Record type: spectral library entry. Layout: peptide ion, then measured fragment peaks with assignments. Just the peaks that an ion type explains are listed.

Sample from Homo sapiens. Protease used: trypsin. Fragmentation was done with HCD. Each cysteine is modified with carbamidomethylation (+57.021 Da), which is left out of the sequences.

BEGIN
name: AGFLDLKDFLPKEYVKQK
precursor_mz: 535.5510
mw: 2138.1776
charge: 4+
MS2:
pk 101.071 161 a2 / pk 120.081 999 immonium F / pk 129.066 178 b2 / pk 129.102 499 y1-H2O / pk 130.086 52 y1-NH3
pk 136.075 36 immonium Y / pk 147.112 95 y1 / pk 177.102 153 int GF-CO / pk 201.123 50 int LD-CO / pk 205.097 72 int GF
pk 226.154 150 int PK / pk 229.118 39 int LD / pk 233.164 136 int FL-CO / pk 257.160 58 y2-H2O / pk 258.143 65 y2-NH3
pk 261.159 40 int FL / pk 275.170 69 y2 / pk 276.133 61 b3 / pk 376.185 73 int FLD / pk 403.264 45 y3
pk 433.206 31 int GFLD / pk 504.279 43 int LKDF / pk 510.297 251 y8++ / pk 545.984 61 y13+++ / pk 546.321 71 y13+++ isotope
pk 584.330 77 y14+++ / pk 617.325 64 b6 / pk 622.021 126 y15+++ / pk 622.355 173 y15+++ isotope / pk 640.369 45 y10++
pk 665.391 77 y5 / pk 671.044 145 y16+++ / pk 690.053 292 y17+++ / pk 697.884 103 y11++ / pk 761.934 72 y12++
pk 794.437 102 y6 / pk 818.474 59 y13++ / pk 867.472 31 y14-NH3++ / pk 875.990 109 y14++ / pk 922.524 32 y7
pk 932.521 39 y15++ / pk 933.025 66 y15++ isotope / pk 1019.585 121 y8
END
Certainty: 0.99